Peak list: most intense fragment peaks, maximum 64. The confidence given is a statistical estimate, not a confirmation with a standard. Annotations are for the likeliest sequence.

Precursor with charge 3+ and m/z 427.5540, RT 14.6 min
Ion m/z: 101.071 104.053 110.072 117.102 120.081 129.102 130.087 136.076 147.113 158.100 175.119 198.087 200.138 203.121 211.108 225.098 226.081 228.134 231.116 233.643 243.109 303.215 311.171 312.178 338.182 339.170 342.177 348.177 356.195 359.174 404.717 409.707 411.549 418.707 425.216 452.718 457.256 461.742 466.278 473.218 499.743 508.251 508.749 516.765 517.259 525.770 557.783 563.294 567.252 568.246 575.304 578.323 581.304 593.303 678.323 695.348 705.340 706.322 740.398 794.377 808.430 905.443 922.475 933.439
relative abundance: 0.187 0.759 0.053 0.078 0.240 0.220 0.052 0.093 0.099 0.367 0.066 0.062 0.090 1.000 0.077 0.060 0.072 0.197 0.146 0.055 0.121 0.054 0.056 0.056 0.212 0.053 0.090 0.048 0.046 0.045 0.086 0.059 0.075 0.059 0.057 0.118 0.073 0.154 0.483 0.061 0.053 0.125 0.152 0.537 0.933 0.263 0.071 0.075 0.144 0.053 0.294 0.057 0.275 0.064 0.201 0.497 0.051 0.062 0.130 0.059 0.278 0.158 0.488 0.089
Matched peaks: 203.121 is a2 | 517.259 is y8-17^2+ | 104.053 is Imm-M | 516.765 is y8-18^2+ | 695.348 is y5 | 922.475 is y7 | 466.278 is y3 | 575.304 is y9^2+ | 808.430 is y6 | 581.304 is y4 | 525.770 is y8^2+ | 129.102 is y1-18 | 678.323 is y5-17 | 228.134 is VQ internal | 101.071 is Imm-Q | 905.443 is y7-17 | 461.742 is y7^2+ | 231.116 is b2 | 243.109 is QN internal | 147.113 is y1 | 136.076 is Imm-Y | 200.138 is VQ-28 internal | 342.177 is VQN internal | 404.717 is y6^2+ | 563.294 is y4-18 | 473.218 is b4 | 233.643 is y3^2+ | 303.215 is y2 | 339.170 is y5-18^2+ | 130.087 is y1-17 | 348.177 is y5^2+ | 356.195 is QNL internal | 359.174 is b3
Assignment: MVQNLNDYRK (confident)
Precursor mass error: +4.6 ppm | Bond coverage: 9 of 9 | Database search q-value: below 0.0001 | From protein: precorrin-2 dehydrogenase (Celly_1974, F0RD95) | Species: Cellulophaga lytica | Observed mass: 1279.640 Da

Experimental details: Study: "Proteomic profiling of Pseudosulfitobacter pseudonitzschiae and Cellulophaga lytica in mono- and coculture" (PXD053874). The study covers Cellulophaga lytica and Pseudosulfitobacter pseudonitzschiae. Sample details: material: cells from agar colonies; medium: RMAR agar (1.2% agar). The protease used was trypsin. The mass spectrometer used was Orbitrap Exploris 480, with HCD as the fragmentation method.